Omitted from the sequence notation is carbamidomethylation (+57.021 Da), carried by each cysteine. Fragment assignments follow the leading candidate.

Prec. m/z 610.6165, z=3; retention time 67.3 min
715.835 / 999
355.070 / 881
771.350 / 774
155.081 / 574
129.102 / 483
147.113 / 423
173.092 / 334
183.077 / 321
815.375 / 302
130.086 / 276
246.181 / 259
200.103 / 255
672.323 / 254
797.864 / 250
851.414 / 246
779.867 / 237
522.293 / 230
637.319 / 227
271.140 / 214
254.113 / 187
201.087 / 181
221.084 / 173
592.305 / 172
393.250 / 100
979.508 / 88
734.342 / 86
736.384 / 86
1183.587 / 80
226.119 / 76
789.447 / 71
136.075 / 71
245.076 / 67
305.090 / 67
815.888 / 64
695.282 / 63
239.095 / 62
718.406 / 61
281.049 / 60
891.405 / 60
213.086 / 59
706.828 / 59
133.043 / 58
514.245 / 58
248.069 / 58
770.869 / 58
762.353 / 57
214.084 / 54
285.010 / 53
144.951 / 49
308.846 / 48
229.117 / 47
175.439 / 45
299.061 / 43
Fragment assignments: y1 (147.113); y2 (246.181); y3 (393.250); y4 (522.293); y5 (637.319); y6 (736.384); y7 (851.414); y8 (979.508); y10 (1183.587); y10²⁺ (592.305); y11²⁺ (672.323); y12²⁺ (715.835); y13²⁺ (779.867); y14²⁺ (815.375); b2 (201.087); y1-H2O (129.102); y1-NH3 (130.086); y12-H2O²⁺ (706.828); y13-NH3²⁺ (771.350); b2-H2O (183.077); b3-H2O (254.113); a2 (173.092); int(AQ) (200.103); int(DE) (245.076); int(SC) (248.069); int(AAQ) (271.140); int(SCG) (305.090); immonium C(cam) (133.043)
Matches:
1. EAAQSCGFKDVDEFVK (confidence 99%)
PTMs: only the fixed ones | Formula: C79H120N20O28S | Calculated monoisotopic mass: 1828.8302 Da | Precursor error: -1.4 ppm | Protein match: Aspartate aminotransferase (aspB, P53001) | Position in protein: 330-345 | Organism: Bacillus subtilis | Measured neutral mass: 1828.828 Da

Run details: Species listed for the study: Escherichia coli and Bacillus subtilis subsp. subtilis 6051-HGW. Recorded for this sample: strain: ATCC 6051; material: cells; medium: Bacillus minimal medium with glucose; treatment: glucose-2-13C labeling; dose: 0% 13C2 glucose (natural abundance). Protein cleavage by trypsin. Run on Q Exactive Plus, fragmented with HCD.